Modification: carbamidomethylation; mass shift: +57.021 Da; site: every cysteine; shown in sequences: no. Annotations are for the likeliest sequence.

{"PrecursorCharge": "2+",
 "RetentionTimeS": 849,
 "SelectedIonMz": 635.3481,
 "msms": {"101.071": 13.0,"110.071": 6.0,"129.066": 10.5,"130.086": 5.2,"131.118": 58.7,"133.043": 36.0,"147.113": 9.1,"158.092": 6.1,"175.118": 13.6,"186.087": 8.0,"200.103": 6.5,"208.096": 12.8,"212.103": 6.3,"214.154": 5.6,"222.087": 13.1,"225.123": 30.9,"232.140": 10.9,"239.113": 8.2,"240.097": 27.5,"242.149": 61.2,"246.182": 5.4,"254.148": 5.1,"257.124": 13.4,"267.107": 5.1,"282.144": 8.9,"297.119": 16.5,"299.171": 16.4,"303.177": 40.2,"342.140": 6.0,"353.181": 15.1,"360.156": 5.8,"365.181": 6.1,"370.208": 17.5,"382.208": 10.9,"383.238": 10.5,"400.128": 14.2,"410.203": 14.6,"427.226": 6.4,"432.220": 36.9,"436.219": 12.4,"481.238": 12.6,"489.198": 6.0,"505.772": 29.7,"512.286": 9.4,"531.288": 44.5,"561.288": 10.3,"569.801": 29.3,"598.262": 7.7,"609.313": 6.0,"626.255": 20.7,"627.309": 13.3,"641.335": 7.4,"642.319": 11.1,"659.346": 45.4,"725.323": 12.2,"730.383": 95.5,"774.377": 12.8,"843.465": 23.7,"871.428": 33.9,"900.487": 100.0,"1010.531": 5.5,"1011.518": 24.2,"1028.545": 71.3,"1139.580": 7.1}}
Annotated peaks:
m/z 175.12: y1 +R
m/z 232.14: y2 +G
m/z 303.18: y3 +A
m/z 432.22: y4 +E
m/z 531.29: y5 +V
m/z 659.35: y6 +Q
m/z 730.38: y7 +A
m/z 843.47: y8 +L
m/z 900.49: y9 +G
m/z 1028.55: y10 +Q
m/z 242.15: b2 +LQ
m/z 370.21: b3 +Q
m/z 427.23: b4 +G
m/z 158.09: y1-17
m/z 641.34: y6-18
m/z 642.32: y6-17
m/z 1010.53: y10-18
m/z 1011.52: y10-17
m/z 505.77: y10-18^2+
m/z 1139.58: y11-17
m/z 569.80: y11-18^2+
m/z 225.12: b2-17
m/z 353.18: b3-17
m/z 410.20: b4-17
m/z 214.15: a2
m/z 129.07: internal-AG
m/z 186.09: internal-QG
m/z 200.10: internal-AQ
m/z 257.12: internal-QQ
m/z 299.17: internal-QGL
m/z 101.07: immonium Q
Putative IDs:
1. LQQGLAQVEAGR	near certain
Modifications: none | Chemical formula: C53H92N18O18 | Matched intensity: 65% | Cleavages seen: 10 of 11 | Taxon: Homo sapiens | Measured neutral mass: 1268.682 Da | Residues whose order the peaks leave open: L1-Q2

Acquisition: This one is from Homo sapiens. Conditions of this sample: material: conditioned medium; strain: leader subpopulation. The digest was prepared with trypsin. Mass spectrometer: Thermo Orbitrap Fusion Lumos Tribrid. Fragmentation method: HCD.